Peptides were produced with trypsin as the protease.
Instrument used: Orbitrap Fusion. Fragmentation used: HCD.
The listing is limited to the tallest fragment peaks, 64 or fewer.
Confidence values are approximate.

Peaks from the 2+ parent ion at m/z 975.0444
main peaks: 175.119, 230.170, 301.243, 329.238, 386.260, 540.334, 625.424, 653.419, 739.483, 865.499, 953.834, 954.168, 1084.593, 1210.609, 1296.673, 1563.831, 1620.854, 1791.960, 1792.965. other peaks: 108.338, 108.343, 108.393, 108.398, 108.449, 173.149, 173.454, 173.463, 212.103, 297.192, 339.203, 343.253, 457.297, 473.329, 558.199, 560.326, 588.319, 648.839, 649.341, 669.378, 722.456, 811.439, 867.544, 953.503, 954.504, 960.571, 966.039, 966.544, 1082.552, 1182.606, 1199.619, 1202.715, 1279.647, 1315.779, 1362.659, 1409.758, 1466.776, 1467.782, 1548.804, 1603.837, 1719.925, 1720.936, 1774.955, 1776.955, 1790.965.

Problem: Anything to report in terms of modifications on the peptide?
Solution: Yes. Modification list: a TMT 6/10/11-plex tag on the N-terminus and carbamidomethylation on C9.

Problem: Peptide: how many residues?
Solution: Residues: 16.

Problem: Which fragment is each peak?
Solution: y1 +R 175.119, y6 739.483, y7 +Q 867.544, y9 +GC(cam) 1084.593, y10 +D 1199.619, y11 +P 1296.673, y11^2+ 648.839, y12 +L 1409.758, y13 +G 1466.776, y14 +P 1563.831, y15 +G 1620.854, b1 +(tmt)-V 329.238, b2 +G 386.260, b4 +PG 540.334, b5 +L 653.419, b7 +PD 865.499, b9 +GC(cam) 1082.552, b10 +Q 1210.609, b13 +PLQ 1548.804, y6-17 722.456, y11-17 1279.647, y15-17 1603.837, a1 301.243, a5 625.424, parent-18^2+ 966.039, internal-GPG 212.103, internal-QPL 339.203, internal-PDGC(cam)Q 558.199, intact tag 230.170, y11^2+ M+1 649.341, parent-18^2+ M+1 966.544, y13 M+1 1467.782

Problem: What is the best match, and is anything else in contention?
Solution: (tmt)-VGPGLPDGC(cam)QPLQLLR [0.99]

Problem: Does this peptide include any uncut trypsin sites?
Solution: None.

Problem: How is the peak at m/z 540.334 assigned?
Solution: What appears at m/z 540.334 is b4, namely the first 4 residues (VGPG), charge 1+.

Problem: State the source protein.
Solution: Protein chibby homolog 2 (CBY2, Q8NA61), residues 345 to 360.

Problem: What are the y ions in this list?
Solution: y1, y6, y7, y9, y10, y11, y12, y13, y14 and y15.